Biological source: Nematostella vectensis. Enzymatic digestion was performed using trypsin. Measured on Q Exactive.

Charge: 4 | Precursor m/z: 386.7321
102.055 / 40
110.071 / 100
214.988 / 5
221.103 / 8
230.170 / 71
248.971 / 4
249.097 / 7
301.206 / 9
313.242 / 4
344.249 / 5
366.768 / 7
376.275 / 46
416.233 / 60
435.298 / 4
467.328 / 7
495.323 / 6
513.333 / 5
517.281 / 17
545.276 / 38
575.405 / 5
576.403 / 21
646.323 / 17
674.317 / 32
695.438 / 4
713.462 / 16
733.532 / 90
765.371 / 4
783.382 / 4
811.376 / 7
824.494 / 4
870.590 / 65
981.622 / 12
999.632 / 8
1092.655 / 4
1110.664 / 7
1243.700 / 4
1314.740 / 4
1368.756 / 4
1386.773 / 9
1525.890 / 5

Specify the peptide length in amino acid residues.
Peptide length = 7 residues.

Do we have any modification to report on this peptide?
Yes, list a TMT 6/10/11-plex tag on the N-terminus, a TMT 6/10/11-plex tag on K6 and a TMT 6/10/11-plex tag on K7.

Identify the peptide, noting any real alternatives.
(+229.16)-ADEEHK(+229.16)K(+229.16)
Conf.: firm, 99%

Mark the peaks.
376.275 is y1 +K(+229.16) | 733.532 is y2 +K(+229.16) | 870.590 is y3 +H | 999.632 is y4 +E | 1243.700 is y6 +DE | 301.206 is b1 +(+229.16)-A | 416.233 is b2 +D | 545.276 is b3 +E | 674.317 is b4 +E | 811.376 is b5 +H | 981.622 is y4-H2O | 1110.664 is y5-H2O | 517.281 is a3 | 646.323 is a4 | 783.382 is a5 | 467.328 is int HK(+229.16)-CO | 495.323 is int HK(+229.16) | 102.055 is immonium E | 110.071 is immonium H | 230.170 is intact tag

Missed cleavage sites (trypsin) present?
Yes: after K6 (1 in all).